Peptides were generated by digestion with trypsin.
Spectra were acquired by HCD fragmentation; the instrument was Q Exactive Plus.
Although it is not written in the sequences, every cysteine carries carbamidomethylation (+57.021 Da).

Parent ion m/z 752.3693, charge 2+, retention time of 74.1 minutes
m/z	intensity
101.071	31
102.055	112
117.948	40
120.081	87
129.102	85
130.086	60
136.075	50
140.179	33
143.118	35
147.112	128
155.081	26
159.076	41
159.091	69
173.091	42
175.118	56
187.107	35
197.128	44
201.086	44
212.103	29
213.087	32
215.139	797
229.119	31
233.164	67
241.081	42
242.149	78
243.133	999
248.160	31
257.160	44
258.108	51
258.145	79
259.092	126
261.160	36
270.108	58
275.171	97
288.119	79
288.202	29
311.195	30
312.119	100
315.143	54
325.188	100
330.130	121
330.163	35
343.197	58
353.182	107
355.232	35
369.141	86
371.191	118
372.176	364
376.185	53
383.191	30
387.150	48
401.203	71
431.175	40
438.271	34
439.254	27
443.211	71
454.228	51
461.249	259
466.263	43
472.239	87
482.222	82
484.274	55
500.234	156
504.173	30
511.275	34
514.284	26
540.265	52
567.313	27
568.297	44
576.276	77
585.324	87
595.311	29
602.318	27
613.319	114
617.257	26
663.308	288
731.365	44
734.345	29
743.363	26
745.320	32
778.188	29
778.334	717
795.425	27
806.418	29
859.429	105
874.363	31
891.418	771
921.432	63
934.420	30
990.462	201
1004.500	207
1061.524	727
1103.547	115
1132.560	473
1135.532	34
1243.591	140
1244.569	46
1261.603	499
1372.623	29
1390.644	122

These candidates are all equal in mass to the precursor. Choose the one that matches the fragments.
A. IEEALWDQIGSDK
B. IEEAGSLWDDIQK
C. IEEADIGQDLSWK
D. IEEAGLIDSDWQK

D, which is IEEAGLIDSDWQK. Count of matched b and y ions: 8 for A, 11 for B, 8 for C and 17 for D.

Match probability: 99%
Labelled peaks: 101.071 Imm-Q; 102.055 Imm-E; 129.102 y(1)-H2O; 130.086 y(1)-NH3; 147.112 y(1); 159.091 Imm-W; 173.091 internal EA-CO; 201.086 internal EA; 215.139 a(2); 229.119 internal ID; 241.081 internal EE-H2O; 242.149 internal AGL; 243.133 b(2); 257.160 y(2)-H2O; 258.108 internal EAG; 258.145 y(2)-NH3; 259.092 internal EE; 275.171 y(2); 312.119 internal EEA-H2O; 315.143 internal WQ; 330.130 internal EEA; 355.232 internal AGLI; 371.191 internal EAGL; 372.176 b(3); 387.150 internal EEAG; 431.175 internal IDSD; 443.211 b(4); 461.249 y(3); 472.239 a(5); 482.222 b(5)-H2O; 500.234 b(5); 504.173 internal DSDW; 576.276 y(4); 585.324 a(6); 595.311 b(6)-H2O; 613.319 b(6); 663.308 y(5); 743.363 prec-H2O++; 778.334 y(6); 891.418 y(7); 1004.500 y(8); 1061.524 y(9); 1132.560 y(10); 1243.591 y(11)-H2O; 1244.569 y(11)-NH3; 1261.603 y(11); 1372.623 y(12)-H2O; 1390.644 y(12)